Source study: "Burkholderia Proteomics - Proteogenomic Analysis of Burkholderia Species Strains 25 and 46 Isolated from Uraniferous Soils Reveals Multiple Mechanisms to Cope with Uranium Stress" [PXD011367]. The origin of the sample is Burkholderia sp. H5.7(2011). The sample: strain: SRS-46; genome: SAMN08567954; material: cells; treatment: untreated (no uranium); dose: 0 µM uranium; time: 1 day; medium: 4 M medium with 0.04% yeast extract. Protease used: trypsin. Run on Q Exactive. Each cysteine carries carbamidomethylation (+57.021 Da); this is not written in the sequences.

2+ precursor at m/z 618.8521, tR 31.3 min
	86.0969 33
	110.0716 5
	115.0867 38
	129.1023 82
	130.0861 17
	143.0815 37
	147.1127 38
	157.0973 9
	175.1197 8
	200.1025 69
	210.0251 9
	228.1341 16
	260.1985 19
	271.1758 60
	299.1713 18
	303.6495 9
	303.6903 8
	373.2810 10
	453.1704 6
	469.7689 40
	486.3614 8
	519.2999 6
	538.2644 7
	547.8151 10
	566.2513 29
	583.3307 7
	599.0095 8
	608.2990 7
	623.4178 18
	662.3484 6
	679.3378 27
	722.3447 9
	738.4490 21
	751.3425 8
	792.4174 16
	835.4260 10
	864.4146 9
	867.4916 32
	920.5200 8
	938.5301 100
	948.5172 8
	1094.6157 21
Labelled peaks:
m/z 147.1127: y_1 +K
m/z 260.1985: y_2 +L
m/z 373.2810: y_3 +I
m/z 486.3614: y_4 +I
m/z 623.4178: y_5 +H
m/z 738.4490: y_6 +D
m/z 867.4916: y_7 +E
m/z 938.5301: y_8 +A
m/z 469.7689: y_8++
m/z 519.2999: y_9++ +V
m/z 1094.6157: y_10 +G
m/z 547.8151: y_10++
m/z 583.3307: y_11++ +A
m/z 143.0815: b_2 +AA
m/z 200.1025: b_3 +G
m/z 299.1713: b_4 +V
m/z 751.3425: b_8
m/z 864.4146: b_9 +I
m/z 129.1023: y_1-H2O
m/z 130.0861: y_1-NH3
m/z 920.5200: y_8-H2O
m/z 115.0867: a_2
m/z 271.1758: a_4
m/z 157.0973: internal-GV
m/z 228.1341: internal-AGV
m/z 453.1704: internal-AEDH
m/z 86.0969: imm(L/I)
m/z 110.0716: imm(H)
Interpretation: AAGVAEDHIILK
Posterior probability: 99%
Modifications: none
Mass error: +1.8 ppm
Share of listed intensity explained: 82%
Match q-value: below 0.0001
Precursor neutral mass: 1235.690 Da